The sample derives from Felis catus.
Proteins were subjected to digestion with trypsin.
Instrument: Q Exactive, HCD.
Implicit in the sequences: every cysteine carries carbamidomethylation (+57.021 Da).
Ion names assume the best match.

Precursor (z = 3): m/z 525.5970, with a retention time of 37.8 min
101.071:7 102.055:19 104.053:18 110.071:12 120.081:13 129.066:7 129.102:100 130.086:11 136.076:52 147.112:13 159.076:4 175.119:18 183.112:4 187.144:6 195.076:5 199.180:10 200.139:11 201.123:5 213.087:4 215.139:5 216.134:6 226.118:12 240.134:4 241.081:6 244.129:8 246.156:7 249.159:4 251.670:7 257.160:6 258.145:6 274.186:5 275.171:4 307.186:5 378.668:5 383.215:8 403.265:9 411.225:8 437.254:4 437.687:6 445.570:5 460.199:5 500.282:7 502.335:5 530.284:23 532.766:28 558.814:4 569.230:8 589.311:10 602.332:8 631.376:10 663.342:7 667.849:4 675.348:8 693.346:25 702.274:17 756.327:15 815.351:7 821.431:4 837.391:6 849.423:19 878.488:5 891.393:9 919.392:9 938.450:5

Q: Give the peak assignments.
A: y1 at 147.11 | y2 at 275.17 | y3 at 403.27 | y4 at 502.34 | y4++ at 251.67 | y5 at 631.38 | y7++ at 437.25 | y9++ at 558.81 | y10++ at 602.33 | y11++ at 667.85 | y11+++ at 445.57 | b2 at 241.08 | b6 at 702.27 | b7 at 815.35 | y1-H2O at 129.10 | y1-NH3 at 130.09 | y2-H2O at 257.16 | y2-NH3 at 258.15 | y5-H2O++ at 307.19 | a2 at 213.09 | immonium Q at 101.07 | immonium E at 102.06 | immonium M at 104.05

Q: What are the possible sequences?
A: (pyro)-QEMSKDLEEVKQK (firm)